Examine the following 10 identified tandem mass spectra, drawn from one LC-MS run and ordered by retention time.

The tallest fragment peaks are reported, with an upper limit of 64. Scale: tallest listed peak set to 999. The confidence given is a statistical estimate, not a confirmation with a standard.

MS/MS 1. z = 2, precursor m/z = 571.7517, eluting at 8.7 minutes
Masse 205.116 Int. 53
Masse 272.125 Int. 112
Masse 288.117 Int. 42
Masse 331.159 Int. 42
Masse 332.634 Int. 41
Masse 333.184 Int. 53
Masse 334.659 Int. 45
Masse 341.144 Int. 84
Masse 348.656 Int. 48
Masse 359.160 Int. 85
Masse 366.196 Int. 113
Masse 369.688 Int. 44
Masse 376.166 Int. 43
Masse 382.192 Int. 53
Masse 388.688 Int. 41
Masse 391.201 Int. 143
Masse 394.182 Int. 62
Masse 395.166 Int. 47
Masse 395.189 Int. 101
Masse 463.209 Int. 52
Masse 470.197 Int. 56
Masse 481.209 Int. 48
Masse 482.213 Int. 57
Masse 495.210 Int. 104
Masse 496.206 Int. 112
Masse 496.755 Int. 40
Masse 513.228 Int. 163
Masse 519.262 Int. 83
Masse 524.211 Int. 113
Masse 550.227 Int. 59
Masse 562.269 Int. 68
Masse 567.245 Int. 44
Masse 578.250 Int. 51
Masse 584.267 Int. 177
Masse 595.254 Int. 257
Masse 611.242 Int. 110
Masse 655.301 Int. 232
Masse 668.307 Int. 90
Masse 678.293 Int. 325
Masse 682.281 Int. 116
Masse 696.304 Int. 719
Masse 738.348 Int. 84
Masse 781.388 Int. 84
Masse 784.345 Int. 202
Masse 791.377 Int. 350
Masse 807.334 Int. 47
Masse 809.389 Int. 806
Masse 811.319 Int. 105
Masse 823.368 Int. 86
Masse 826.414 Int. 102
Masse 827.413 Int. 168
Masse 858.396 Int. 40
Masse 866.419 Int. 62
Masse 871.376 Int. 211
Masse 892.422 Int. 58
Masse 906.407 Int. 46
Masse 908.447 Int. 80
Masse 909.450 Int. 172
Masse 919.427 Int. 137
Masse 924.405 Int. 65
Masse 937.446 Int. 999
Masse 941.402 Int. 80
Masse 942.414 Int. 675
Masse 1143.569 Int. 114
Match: AEASEAAHDEL
Probability: 0.99
Other possibilities: nothing close
Share of listed intensity explained: 24% | From protein: Peptidyl-prolyl cis-trans isomerase D (CPR5, P35176) | Species: Saccharomyces cerevisiae | Order not shown by the fragments: A1-E2, D9-L11
Peak assignments: y(3) = 376.166, y(4) = 513.228, y(5) = 584.267, y(6) = 655.301, y(7) = 784.345, y(8) = 871.376, y(9) = 942.414, b(3) = 272.125, b(4) = 359.160, y(9)-H2O = 924.405, b(4)-H2O = 341.144, a(4) = 331.159, internal EAS = 288.117, internal AAHD = 395.166

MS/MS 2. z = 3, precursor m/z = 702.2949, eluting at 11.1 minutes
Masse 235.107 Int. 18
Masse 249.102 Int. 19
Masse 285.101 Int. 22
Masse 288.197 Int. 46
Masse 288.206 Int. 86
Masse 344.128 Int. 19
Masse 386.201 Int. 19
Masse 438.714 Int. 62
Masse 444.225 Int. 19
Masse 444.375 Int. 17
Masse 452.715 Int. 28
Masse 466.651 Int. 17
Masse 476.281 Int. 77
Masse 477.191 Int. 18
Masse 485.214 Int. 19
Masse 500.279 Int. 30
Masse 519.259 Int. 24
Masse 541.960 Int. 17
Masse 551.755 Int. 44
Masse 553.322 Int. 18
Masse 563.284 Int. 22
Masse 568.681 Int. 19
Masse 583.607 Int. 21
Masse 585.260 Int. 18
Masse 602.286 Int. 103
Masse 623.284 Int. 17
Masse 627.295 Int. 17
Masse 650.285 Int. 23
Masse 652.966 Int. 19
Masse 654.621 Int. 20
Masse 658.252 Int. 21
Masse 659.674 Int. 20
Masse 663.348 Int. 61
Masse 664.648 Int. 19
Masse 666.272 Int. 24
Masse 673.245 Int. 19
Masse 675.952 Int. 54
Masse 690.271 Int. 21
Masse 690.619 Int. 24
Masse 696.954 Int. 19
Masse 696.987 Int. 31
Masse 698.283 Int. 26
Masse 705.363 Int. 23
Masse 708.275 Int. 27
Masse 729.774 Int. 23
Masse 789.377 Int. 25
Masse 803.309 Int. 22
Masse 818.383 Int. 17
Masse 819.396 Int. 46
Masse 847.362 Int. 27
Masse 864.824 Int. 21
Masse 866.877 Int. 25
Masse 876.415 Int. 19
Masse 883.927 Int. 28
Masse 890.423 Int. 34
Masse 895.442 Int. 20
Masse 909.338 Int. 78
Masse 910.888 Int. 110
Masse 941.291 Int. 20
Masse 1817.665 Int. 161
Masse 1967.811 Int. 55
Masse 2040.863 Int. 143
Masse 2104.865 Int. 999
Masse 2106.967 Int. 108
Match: M(+15.99)HQDFQEDEHEYPDIR
Probability: 0.90
Other possibilities: nothing close
Share of listed intensity explained: 49% | From protein: Protein-S-isoprenylcysteine O-methyltransferase (STE14, P32584) | Species: Saccharomyces cerevisiae | Order not shown by the fragments: M1-H2, Q3-Q6, E7-E11, P13-D14, I15-R16
Peak assignments: y(2) = 288.206, y(4) = 500.279, y(5) = 663.348, y(14)²⁺ = 910.888, b(2) = 285.101, b(6) = 803.309, b(14) = 1817.665, b(14)²⁺ = 909.338, y(3)-NH3 = 386.201, parent = 2104.865

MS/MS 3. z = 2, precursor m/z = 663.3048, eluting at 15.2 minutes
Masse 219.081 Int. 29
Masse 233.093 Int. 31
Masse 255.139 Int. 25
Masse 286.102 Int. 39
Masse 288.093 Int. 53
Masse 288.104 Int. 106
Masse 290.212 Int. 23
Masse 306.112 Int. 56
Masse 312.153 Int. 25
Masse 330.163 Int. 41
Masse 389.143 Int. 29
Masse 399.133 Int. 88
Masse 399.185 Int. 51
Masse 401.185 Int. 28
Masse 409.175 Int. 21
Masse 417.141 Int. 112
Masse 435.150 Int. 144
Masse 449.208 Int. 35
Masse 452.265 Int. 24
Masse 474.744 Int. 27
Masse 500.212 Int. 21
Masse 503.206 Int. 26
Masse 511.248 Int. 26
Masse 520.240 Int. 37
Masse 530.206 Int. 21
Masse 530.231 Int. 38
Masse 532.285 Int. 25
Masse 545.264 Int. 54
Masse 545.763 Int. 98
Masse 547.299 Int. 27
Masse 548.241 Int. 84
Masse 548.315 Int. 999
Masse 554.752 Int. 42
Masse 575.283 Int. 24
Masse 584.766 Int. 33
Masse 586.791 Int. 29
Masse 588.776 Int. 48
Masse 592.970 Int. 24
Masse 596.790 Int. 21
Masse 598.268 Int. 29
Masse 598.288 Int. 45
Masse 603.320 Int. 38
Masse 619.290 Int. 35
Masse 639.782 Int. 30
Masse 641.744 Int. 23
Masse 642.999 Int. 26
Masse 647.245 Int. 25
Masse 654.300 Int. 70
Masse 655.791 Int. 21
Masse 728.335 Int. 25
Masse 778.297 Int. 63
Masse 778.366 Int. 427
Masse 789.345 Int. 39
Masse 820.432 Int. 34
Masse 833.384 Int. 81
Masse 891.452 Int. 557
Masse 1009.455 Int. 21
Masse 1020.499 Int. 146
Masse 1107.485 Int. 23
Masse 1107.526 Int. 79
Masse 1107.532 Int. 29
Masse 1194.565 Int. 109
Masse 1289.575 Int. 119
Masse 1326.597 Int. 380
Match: MSSELDDPYLR
Probability: 0.99
Other possibilities: nothing close
Share of listed intensity explained: 62% | From protein: SEH-associated protein 4 (SEA4, P38164) | Species: Saccharomyces cerevisiae | Order not shown by the fragments: P8-R11
Peak assignments: y(4) = 548.315, y(6) = 778.366, y(7) = 891.452, y(8) = 1020.499, y(9) = 1107.532, y(10) = 1194.565, b(2) = 219.081, b(3) = 306.112, b(4) = 435.150, b(5) = 548.241, b(7) = 778.297, y(9)-H2O²⁺ = 545.264, y(9)-NH3²⁺ = 545.763, y(10)-H2O²⁺ = 588.776, b(3)-H2O = 288.104, b(4)-H2O = 417.141, b(5)-H2O = 530.231, a(5) = 520.240, parent-H2O²⁺ = 654.300

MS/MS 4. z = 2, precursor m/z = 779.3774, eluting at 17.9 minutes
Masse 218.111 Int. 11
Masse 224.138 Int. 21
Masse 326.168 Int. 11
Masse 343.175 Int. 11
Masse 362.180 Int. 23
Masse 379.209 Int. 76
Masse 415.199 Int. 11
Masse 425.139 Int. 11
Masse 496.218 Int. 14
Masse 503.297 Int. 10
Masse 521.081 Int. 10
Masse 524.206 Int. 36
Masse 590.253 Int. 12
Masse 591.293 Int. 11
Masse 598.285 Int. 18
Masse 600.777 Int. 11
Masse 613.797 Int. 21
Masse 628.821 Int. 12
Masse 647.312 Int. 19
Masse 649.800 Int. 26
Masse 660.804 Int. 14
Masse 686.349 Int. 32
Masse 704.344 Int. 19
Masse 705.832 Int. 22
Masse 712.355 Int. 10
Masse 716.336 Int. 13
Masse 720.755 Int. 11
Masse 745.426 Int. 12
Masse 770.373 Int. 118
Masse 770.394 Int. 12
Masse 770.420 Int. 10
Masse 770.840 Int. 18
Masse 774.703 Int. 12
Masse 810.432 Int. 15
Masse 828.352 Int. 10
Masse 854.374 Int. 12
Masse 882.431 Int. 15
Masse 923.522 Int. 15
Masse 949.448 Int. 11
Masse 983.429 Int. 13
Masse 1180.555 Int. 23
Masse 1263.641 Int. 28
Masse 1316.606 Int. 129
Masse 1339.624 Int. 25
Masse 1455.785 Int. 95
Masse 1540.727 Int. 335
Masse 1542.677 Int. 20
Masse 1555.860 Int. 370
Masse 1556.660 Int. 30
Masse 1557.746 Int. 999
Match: QLHPVEWDC(+57.02)FVK
Probability: 0.90
Other possibilities: nothing close
Share of listed intensity explained: 51% | From protein: 1,3-beta-glucan synthase component GSC2 (GSC2, P40989) | Species: Saccharomyces cerevisiae | Order not shown by the fragments: Q1-L2, P4-V5, W7-K12
Peak assignments: y(6) = 854.374, y(7) = 983.429, y(10) = 1316.606, b(3) = 379.209, y(10)-H2O²⁺ = 649.800, b(2)-H2O = 224.138, b(3)-NH3 = 362.180, b(6)-H2O = 686.349, parent-H2O²⁺ = 770.373, parent = 1557.746

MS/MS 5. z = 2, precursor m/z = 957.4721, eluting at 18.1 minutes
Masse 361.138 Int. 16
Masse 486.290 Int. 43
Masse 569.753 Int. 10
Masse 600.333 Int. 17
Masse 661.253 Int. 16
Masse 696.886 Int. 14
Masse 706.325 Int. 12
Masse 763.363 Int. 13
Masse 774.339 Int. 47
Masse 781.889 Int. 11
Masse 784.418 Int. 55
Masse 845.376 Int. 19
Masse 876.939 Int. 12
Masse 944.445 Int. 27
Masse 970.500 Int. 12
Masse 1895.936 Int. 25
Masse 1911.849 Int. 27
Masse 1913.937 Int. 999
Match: YSTGDHLAVWPSNPLEK
Probability: 0.99
Other possibilities: nothing close
Share of listed intensity explained: 90% | From protein: NADPH--cytochrome P450 reductase (NCP1, P16603) | Species: Saccharomyces cerevisiae | Order not shown by the fragments: Y1-H6, P11-S12, P14-K17
Peak assignments: y(4) = 486.290, y(5) = 600.333, y(7) = 784.418, y(8) = 970.500, b(6) = 661.253, b(7) = 774.339, b(8) = 845.376, b(9) = 944.445, parent = 1913.937

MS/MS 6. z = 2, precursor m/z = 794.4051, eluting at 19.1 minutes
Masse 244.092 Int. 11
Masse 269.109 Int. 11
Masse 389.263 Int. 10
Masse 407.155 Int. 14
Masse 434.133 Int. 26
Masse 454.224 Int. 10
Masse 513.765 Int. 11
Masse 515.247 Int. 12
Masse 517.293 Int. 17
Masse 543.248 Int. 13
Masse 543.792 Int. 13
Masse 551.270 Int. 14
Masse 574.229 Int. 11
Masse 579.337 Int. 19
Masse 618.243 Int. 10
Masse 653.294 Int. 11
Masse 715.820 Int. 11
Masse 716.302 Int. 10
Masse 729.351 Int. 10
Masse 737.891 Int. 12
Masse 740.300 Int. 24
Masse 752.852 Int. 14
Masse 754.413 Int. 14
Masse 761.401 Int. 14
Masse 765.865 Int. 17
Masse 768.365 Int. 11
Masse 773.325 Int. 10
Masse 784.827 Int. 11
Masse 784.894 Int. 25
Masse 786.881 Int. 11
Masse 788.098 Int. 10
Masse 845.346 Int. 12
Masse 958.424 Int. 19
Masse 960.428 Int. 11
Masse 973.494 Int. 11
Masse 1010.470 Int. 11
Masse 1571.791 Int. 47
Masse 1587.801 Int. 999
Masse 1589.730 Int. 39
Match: (+42.01)-MEEQREILEQLK
Probability: 0.90
Other possibilities: nothing close
Share of listed intensity explained: 67% | From protein: Vacuolar aminopeptidase 1 (APE1, P14904) | Species: Saccharomyces cerevisiae | Order not shown by the fragments: M1-R5, E9-K12
Peak assignments: y(4) = 517.293, b(5) = 716.302, b(6) = 845.346, b(7) = 958.424, parent = 1587.801

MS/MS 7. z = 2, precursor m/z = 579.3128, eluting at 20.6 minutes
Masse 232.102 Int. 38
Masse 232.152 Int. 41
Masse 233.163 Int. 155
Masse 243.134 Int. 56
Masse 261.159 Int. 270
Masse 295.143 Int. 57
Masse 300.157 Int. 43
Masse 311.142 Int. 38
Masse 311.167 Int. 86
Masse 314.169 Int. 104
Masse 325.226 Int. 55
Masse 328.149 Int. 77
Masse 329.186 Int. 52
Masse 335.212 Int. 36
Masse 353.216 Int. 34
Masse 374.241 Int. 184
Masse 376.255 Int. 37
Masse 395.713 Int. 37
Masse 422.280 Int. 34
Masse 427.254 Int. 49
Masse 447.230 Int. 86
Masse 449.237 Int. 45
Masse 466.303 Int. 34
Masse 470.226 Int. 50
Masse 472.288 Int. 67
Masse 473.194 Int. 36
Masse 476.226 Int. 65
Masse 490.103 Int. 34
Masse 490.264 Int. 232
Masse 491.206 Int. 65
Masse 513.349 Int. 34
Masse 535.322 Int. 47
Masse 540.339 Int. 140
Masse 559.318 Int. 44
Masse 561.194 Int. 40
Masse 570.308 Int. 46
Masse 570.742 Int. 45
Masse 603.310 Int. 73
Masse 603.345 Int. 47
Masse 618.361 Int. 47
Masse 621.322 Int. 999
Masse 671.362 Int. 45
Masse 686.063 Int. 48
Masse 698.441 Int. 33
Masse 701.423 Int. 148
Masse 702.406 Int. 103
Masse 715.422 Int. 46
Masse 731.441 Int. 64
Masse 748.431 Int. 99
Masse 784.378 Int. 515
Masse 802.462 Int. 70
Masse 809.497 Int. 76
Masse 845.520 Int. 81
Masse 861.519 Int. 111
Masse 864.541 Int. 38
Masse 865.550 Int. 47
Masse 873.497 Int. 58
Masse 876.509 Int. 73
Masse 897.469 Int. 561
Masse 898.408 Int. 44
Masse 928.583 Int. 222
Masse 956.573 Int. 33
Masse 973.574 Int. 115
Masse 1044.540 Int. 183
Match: LFLYPETFK
Probability: 0.98
Other possibilities: nothing close
Share of listed intensity explained: 49% | From protein: Protein LST4 (LST4, P34239) | Species: Saccharomyces cerevisiae | Order not shown by the fragments: P5-K9
Peak assignments: y(5) = 621.322, y(5)²⁺ = 311.167, y(6) = 784.378, y(7) = 897.469, y(7)²⁺ = 449.237, y(8) = 1044.540, b(2) = 261.159, b(3) = 374.241, y(5)-H2O = 603.310, a(2) = 233.163, parent-H2O²⁺ = 570.308, internal PET = 328.149

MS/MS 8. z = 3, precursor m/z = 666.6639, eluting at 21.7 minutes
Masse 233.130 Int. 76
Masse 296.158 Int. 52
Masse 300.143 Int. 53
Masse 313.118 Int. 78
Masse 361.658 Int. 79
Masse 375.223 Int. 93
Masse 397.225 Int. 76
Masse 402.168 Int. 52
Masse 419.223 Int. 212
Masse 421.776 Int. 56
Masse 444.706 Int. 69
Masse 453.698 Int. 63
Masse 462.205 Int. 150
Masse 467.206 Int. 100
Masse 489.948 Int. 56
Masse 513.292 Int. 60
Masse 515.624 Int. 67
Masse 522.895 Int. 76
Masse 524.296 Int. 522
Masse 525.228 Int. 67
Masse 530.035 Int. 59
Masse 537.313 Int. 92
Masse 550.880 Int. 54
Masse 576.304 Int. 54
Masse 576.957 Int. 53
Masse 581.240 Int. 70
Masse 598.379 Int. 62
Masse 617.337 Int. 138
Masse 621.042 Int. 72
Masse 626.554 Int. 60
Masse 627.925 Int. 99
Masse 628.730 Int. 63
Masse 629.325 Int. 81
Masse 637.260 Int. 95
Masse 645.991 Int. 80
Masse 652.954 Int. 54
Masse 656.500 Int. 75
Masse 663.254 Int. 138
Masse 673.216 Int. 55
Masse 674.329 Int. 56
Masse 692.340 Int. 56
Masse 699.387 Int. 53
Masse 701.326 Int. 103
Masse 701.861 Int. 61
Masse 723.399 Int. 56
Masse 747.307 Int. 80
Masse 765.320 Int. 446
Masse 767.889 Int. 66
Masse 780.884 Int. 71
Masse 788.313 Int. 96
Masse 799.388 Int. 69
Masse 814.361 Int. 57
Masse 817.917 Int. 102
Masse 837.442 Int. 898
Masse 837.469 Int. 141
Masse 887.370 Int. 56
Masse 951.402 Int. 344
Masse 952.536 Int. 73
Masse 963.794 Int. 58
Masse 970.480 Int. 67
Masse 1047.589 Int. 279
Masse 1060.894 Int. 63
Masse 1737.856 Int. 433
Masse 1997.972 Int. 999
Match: M(+15.99)IGFNGEWPLPDIHVEK
Probability: 0.90
Other possibilities: nothing close
Share of listed intensity explained: 58% | From protein: Iron transport multicopper oxidase FET5 (FET5, P43561) | Species: Saccharomyces cerevisiae | Order not shown by the fragments: M1-I2, G3-E7, P9-L10, P11-H14, V15-K17
Peak assignments: y(3) = 375.223, y(7) = 837.442, y(7)²⁺ = 419.223, y(9) = 1047.589, y(9)²⁺ = 524.296, y(10)²⁺ = 617.337, y(15) = 1737.856, b(7) = 765.320, b(8) = 951.402, y(12)-NH3²⁺ = 701.861, b(3)-H2O = 300.143, b(7)-CH4SO = 701.326, b(7)-H2O = 747.307, a(2) = 233.130, parent = 1997.972, internal WPL = 397.225

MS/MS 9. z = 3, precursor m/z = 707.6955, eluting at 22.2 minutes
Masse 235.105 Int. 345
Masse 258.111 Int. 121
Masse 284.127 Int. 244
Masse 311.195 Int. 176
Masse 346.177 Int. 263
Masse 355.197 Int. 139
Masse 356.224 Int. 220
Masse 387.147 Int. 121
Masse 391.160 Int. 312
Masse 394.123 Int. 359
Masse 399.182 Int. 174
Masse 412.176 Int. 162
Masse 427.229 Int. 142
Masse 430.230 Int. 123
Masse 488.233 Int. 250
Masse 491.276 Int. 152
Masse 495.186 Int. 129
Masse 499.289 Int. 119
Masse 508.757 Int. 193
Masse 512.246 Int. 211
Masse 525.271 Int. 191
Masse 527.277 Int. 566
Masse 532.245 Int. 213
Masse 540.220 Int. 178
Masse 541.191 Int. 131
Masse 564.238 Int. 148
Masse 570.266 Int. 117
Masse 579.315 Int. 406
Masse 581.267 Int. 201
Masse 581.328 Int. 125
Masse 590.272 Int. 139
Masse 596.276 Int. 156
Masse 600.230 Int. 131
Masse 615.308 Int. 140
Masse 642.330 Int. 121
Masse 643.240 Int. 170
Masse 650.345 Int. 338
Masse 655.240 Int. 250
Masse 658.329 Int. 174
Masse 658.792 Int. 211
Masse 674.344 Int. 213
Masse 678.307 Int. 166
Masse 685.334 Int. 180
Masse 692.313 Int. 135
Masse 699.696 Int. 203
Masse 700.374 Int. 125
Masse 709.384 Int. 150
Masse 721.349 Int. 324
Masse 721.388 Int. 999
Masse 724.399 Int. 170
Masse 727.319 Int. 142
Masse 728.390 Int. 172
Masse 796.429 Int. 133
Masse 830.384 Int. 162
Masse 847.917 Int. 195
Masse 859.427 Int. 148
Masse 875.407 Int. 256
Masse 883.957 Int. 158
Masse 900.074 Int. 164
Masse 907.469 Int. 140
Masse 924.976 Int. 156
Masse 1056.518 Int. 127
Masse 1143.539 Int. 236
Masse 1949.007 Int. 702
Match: AADVGISLSEAEASVAAPFTSK
Probability: 0.90
Other possibilities: nothing close
Share of listed intensity explained: 24% | From protein: Vacuolar cation-transporting ATPase YPK9 (YPK9, Q12697) | Species: Saccharomyces cerevisiae | Order not shown by the fragments: A1-D3, V4-I6, S7-E12, A13-V15, P18-K22
Peak assignments: y(5) = 579.315, y(6) = 650.345, y(7) = 721.388, b(3) = 258.111, b(6) = 527.277, b(12) = 1143.539, b(8)-H2O = 709.384, b(9)-H2O = 796.429, a(6) = 499.289, internal PFT = 346.177

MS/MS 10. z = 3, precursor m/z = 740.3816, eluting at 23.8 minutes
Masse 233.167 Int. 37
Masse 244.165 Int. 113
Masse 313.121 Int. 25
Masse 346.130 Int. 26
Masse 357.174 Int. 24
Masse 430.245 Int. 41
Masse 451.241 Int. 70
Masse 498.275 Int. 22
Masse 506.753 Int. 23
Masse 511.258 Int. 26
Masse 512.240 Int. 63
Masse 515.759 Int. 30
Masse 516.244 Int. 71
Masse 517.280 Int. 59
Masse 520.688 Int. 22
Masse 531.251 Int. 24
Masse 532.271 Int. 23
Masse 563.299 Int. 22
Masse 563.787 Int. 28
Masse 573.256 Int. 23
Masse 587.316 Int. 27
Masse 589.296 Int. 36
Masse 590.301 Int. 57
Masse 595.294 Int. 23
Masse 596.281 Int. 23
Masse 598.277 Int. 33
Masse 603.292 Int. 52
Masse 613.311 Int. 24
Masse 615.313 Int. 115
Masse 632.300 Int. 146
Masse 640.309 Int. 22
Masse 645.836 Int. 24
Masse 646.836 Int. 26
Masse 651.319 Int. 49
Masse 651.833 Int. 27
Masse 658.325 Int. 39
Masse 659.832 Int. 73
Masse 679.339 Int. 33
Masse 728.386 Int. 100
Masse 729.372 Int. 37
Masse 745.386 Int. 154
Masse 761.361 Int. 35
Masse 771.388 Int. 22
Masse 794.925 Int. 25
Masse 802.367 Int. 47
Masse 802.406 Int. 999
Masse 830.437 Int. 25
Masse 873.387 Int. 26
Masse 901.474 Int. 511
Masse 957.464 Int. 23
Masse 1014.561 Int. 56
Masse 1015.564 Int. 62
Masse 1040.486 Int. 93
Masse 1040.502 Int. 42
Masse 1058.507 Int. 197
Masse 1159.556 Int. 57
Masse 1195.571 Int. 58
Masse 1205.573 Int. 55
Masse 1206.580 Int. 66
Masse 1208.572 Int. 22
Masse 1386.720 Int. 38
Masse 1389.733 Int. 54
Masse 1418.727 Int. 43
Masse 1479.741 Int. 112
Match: GKTDNVINDTFLVGLDSWPK
Probability: 0.99
Other possibilities: nothing close
Share of listed intensity explained: 69% | From protein: Meiotic sister chromatid recombination protein 1 (MSC1, Q03104) | Species: Saccharomyces cerevisiae | Order not shown by the fragments: G1-N5, N8-D9, P19-K20
Peak assignments: y(2) = 244.165, y(3) = 430.245, y(4) = 517.280, y(5) = 632.300, y(6) = 745.386, y(7) = 802.406, y(8) = 901.474, y(8)²⁺ = 451.241, y(9) = 1014.561, b(5) = 516.244, b(6) = 615.313, b(7) = 728.386, b(9) = 957.464, b(10) = 1058.507, b(11) = 1205.573, b(11)²⁺ = 603.292, b(12)²⁺ = 659.832, b(6)-NH3 = 598.277, b(10)-H2O = 1040.502, b(12)-NH3²⁺ = 651.319, b(14)-NH3²⁺ = 729.372, a(6) = 587.316, y(9)+i = 1015.564, b(11)+i = 1206.580

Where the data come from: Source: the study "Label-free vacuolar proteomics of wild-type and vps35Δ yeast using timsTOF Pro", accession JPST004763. Species of origin: Saccharomyces cerevisiae. Vacuoles were isolated from wild-type and vps35 deletion Saccharomyces cerevisiae grown to stationary phase and analysed by label-free proteomics. The aim was to identify retromer cargoes that accumulate in vacuoles when the retromer subunit Vps35 is missing. The sample: strain: BY4741; material: isolated vacuoles; genotype: vps35 deletion; time: stationary phase. The protease used was trypsin. Mass spectrometer used: timsTOF Pro.